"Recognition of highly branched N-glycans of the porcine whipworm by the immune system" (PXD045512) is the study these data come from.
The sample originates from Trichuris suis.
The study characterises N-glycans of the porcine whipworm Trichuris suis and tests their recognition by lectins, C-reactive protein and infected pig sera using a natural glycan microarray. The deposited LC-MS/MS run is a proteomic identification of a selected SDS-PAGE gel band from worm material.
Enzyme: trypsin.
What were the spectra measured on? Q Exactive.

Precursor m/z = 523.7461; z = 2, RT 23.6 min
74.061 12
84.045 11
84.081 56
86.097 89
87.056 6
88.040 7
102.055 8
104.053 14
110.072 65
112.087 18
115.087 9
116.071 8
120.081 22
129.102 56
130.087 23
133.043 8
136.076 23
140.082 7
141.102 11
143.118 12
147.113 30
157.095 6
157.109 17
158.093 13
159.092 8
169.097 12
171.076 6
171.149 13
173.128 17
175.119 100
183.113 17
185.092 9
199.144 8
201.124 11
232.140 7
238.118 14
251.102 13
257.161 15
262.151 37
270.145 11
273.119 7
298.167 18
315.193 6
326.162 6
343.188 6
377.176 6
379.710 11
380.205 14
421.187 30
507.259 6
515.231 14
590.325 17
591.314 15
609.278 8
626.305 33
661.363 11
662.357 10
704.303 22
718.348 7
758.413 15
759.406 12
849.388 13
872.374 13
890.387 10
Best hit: RWPADMDR (confidence 98%)
PTMs: none | Chemical formula: C44H67N15O13S | Theoretical neutral mass: 1045.4763 Da | Precursor error: +1.2 ppm | Matched intensity: 29% | Bond coverage: 4 of 7 | Residues the ladder does not order: P3-D5, M6-D7
Annotation: 175.119 (y1), 421.187 (y3), 704.303 (y6), 890.387 (y7), 343.188 (b2), 626.305 (b5), 872.374 (b7), 157.109 (y1-H2O), 158.093 (y1-NH3), 273.119 (y2-NH3), 326.162 (b2-NH3), 609.278 (b5-NH3), 315.193 (a2), 515.231 (prec-NH3²⁺), 88.040 (D immonium), 104.053 (M immonium), 112.087 (R-NH3 immonium), 159.092 (W immonium)